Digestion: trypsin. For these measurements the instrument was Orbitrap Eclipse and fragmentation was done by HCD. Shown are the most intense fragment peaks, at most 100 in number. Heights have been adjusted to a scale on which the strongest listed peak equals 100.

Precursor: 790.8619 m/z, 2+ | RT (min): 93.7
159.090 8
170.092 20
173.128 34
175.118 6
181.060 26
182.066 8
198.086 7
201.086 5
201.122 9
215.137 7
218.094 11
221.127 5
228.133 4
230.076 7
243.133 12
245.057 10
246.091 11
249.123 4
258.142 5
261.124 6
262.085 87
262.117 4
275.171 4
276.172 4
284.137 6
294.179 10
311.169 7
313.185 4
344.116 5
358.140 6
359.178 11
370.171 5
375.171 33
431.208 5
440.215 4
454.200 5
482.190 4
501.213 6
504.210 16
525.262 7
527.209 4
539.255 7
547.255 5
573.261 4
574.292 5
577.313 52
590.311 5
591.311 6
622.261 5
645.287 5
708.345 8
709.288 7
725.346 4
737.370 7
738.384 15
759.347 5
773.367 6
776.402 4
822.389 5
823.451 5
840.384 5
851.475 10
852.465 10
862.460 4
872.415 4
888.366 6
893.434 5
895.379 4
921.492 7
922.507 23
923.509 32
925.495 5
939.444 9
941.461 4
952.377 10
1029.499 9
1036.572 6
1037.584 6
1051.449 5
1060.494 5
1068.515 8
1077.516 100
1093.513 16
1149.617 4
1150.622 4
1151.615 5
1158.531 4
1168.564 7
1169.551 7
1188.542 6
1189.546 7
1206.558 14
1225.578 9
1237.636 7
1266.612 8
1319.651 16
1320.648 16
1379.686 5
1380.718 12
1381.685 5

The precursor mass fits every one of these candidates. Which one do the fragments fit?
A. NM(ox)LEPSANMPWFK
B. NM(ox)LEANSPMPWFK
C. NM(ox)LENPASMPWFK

Option A.

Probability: 99%
Fragment ions: 159.090 = imm(W), 198.086 = b2-CH4SO, 245.057 = b2-NH3, 262.085 = b2, 276.172 = y2-H2O, 294.179 = y2, 311.169 = b3-CH4SO, 358.140 = b3-NH3, 370.171 = PSAN internal, 375.171 = b3, 431.208 = PWF internal, 440.215 = b4-CH4SO, 501.213 = PSANM internal, 504.210 = b4, 539.255 = y9^2, 577.313 = y4, 708.345 = y5, 759.347 = b7, 822.389 = y6, 893.434 = y7, 1060.494 = y9-NH3, 1077.516 = y9, 1188.542 = y10-H2O, 1189.546 = y10-NH3, 1206.558 = y10, 1319.651 = y11, 1320.648 = y11 iso1